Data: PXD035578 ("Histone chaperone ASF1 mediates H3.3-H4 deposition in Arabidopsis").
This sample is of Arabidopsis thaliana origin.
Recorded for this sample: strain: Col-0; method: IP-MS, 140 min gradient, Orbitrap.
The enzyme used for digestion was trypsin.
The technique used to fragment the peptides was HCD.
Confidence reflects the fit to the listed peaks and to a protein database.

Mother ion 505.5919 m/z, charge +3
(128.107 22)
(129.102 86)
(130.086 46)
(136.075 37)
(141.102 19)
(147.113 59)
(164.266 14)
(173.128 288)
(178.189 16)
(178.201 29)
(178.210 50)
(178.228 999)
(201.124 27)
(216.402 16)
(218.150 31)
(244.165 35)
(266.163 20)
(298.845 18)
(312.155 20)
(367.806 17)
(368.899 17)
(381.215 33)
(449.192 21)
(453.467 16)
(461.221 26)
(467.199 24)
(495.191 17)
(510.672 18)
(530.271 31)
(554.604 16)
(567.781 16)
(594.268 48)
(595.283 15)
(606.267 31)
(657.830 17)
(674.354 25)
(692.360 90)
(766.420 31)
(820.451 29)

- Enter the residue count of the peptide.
  Number of residues: 13.

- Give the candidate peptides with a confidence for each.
  SIENNHKPVDYAK
Confidence: 99%

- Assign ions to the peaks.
  173.128 a2, 692.360 y6, 129.102 y1-H2O, 147.113 y1, 130.086 y1-NH3, 136.075 immonium Y, 381.215 y3, 218.150 y2, 820.451 y7, 201.124 b2, 674.354 y6-H2O, 312.155 b3-H2O, 657.830 y11²⁺, 567.781 b10²⁺

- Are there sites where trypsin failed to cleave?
  It has none.

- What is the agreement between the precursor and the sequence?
  From the calculated m/z, 505.5914, an error of +0.9 ppm follows.